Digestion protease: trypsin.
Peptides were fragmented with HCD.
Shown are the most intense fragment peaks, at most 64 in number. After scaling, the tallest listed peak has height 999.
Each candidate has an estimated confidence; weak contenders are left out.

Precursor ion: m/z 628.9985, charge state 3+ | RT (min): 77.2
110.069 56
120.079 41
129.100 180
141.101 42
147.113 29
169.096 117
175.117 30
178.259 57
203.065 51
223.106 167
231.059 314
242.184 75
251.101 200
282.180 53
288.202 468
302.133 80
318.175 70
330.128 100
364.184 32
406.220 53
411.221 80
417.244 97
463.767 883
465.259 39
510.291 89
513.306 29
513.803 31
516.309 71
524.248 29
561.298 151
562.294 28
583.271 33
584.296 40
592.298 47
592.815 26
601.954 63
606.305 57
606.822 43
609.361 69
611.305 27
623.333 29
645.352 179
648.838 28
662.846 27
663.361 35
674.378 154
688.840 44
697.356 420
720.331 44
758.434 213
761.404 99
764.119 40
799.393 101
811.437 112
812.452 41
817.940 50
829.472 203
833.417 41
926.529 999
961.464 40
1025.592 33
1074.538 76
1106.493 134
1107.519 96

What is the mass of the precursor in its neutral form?
(m/z − 1.00728) × 3 = 1883.974 Da.

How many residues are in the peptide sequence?
A total of 16 residues.

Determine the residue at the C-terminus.
Residue: arginine (R).

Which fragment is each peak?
{"175.117": "y1 +R", "288.202": "y2 +L", "561.298": "y5 +GTD", "674.378": "y6 +L", "811.437": "y7 +H", "406.220": "y7++", "648.838": "y11++", "697.356": "y12++ +P", "761.404": "y13++ +K", "817.940": "y14++ +L", "251.101": "b2 +SY", "364.184": "b3 +L", "961.464": "b8", "1074.538": "b9 +L", "606.305": "b10++ +H", "662.846": "b11++ +L", "799.393": "b14++ +GTD", "688.840": "y12-NH3++", "223.106": "a2", "623.333": "precursor-NH3+++", "583.271": "internal PEENL", "720.331": "internal PEENLH", "110.069": "immonium H"}

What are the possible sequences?
SYLKPEENLHLGTDLR [0.99]

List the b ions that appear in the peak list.
b2, b3, b8, b9, b10, b11 and b14.

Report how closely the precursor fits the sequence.
From the calculated m/z, 628.9987, an error of -0.2 ppm follows.

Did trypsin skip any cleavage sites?
No site was missed.